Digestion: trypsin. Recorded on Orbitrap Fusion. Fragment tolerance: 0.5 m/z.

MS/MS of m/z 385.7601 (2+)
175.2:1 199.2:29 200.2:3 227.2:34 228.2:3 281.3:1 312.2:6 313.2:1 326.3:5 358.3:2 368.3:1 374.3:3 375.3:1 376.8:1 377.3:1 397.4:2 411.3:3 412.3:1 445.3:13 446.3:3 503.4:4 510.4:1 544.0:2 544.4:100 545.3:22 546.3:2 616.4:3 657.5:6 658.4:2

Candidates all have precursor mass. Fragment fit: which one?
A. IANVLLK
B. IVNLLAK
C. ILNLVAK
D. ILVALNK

Choice D, ILVALNK.

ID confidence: very strong, 99%
Assignments: 199.2 = a2 | 227.2 = b2 | 326.3 = b3 | 374.3 = y3 | 397.4 = b4 | 445.3 = y4 | 446.3 = y4 isotope | 510.4 = b5 | 544.4 = y5 | 545.3 = y5 isotope | 657.5 = y6 | 658.4 = y6 isotope